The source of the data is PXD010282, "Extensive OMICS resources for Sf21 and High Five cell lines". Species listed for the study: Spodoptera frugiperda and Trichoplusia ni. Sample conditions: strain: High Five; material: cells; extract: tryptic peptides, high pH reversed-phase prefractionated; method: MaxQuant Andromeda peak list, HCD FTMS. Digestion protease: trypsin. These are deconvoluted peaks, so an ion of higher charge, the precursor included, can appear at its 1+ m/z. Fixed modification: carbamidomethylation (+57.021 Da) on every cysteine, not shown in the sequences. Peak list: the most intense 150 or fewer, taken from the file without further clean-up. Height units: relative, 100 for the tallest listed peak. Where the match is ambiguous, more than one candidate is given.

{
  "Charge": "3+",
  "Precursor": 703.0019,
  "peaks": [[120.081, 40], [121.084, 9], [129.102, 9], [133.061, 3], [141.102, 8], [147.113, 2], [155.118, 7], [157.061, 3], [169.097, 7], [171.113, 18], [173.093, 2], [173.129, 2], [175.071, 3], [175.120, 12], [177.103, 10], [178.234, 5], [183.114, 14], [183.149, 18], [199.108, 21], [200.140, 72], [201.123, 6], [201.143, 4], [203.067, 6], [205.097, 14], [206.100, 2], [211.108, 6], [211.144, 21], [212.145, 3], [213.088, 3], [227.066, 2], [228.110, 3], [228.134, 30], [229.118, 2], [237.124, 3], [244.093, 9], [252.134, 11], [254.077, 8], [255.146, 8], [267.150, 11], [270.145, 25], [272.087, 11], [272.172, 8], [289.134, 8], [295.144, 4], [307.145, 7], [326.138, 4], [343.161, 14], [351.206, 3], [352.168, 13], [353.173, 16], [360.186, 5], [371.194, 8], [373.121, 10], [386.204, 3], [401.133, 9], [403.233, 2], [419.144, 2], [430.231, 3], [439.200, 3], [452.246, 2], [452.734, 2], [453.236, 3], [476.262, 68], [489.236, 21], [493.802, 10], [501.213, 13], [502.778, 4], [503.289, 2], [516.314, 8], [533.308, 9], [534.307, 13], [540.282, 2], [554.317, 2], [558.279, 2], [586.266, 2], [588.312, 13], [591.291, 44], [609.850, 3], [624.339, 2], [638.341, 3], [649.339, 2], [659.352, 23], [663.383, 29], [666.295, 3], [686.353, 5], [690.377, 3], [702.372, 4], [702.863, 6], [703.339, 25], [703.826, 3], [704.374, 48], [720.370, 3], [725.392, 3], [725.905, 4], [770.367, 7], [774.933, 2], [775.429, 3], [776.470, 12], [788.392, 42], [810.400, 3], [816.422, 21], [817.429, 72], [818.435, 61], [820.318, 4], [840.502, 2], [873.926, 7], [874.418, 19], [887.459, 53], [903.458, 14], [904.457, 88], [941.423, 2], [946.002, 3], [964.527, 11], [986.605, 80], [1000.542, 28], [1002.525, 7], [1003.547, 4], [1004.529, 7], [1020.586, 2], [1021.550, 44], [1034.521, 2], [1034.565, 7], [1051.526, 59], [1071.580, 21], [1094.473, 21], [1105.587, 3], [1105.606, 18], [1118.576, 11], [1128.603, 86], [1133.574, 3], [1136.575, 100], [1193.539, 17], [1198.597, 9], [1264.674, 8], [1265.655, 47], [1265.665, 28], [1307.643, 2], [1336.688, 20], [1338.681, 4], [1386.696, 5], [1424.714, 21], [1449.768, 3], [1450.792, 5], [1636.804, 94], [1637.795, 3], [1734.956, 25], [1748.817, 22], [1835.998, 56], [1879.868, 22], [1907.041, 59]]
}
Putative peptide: NLDQPDCKN(deam)GFLLDGFPR
Posterior probability: 0.99
Alternatives: n/a
Chemical formula: C92H139N25O30S
Error: -0.1 ppm
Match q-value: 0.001
Source protein: Adenylate kinase (LOC113496813, A0A7E5VUG2)
Organism: Trichoplusia ni
Observed mass: 2105.984 Da
Fragment annotation: 120.081 [F immonium] | 121.084 [F immonium isotope] | 175.120 [y1] | 200.140 [a2] | 201.143 [a2 isotope] | 211.108 [b2-NH3] | 228.134 [b2] | 255.146 [y2-NH3] | 272.172 [y2] | 326.138 [b3-NH3] | 343.161 [b3] | 373.121 [internal-PDC] | 476.262 [y4] | 501.213 [internal-PDCK] | 591.291 [y5] | 770.367 [y13 2+] | 873.926 [y15-H2O 2+] | 874.418 [y15-NH3 2+] | 964.527 [y8] | 1003.547 [y9-H2O] | 1004.529 [y9-NH3] | 1021.550 [y9] | 1118.576 [y10-H2O] | 1136.575 [y10] | 1264.674 [y11] | 1424.714 [y12] | 1879.868 [y16]